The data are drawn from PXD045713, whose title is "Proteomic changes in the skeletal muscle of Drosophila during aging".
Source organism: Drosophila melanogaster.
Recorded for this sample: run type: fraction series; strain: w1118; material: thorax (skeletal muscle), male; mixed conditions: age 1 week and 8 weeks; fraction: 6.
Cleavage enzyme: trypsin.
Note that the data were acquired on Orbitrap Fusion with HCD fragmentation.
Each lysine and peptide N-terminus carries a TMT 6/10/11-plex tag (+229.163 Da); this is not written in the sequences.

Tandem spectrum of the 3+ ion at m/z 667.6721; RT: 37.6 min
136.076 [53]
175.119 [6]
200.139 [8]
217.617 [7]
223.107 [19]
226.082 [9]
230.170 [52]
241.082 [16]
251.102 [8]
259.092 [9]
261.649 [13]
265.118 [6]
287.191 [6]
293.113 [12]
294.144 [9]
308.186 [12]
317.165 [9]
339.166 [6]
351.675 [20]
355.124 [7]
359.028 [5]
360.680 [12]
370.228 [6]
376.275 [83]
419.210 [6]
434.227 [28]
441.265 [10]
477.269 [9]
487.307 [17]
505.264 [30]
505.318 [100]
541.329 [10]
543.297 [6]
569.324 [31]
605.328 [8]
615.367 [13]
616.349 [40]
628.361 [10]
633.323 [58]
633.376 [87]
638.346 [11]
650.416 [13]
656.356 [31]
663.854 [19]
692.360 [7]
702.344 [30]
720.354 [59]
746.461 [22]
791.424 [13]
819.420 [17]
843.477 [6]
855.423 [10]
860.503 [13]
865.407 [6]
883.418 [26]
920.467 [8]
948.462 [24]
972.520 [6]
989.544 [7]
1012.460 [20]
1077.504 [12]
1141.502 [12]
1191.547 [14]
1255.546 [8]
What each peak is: 136.076 immonium Y; 223.107 int(SY-CO); 230.170 whole tag; 241.082 int(EE-H2O); 251.102 int(SY); 259.092 int(EE); 265.118 int(YE-CO); 287.191 b1; 293.113 int(YE); 308.186 y3-H2O^2; 370.228 b2-CH4SO; 376.275 y1; 434.227 b2; 441.265 b3-CH4SO; 477.269 a3; 487.307 y2-H2O; 505.264 b3; 505.318 y2; 569.324 b4-CH4SO; 605.328 a4; 615.367 y3-H2O; 616.349 y3-NH3; 633.323 b4; 633.376 y3; 656.356 b5-CH4SO; 692.360 a5; 702.344 b5-H2O; 720.354 b5; 746.461 y4; 819.420 b6-CH4SO; 843.477 y5-NH3; 855.423 a6; 860.503 y5; 865.407 b6-H2O; 883.418 b6; 948.462 b7-CH4SO; 972.520 y6-NH3; 989.544 y6; 1012.460 b7; 1077.504 b8-CH4SO; 1141.502 b8; 1191.547 b9-CH4SO; 1255.546 b9
Assignment: GM(ox)AQSYEENLQEK 0.99
Molecular formula: C79[13C]8H139N19[15N]2O30S; Monoisotopic mass: 1999.9927 Da; Error: +0.9 ppm; Intensity explained: 84%; Cleavages seen: 12 of 12; Neutral mass: 1999.994 Da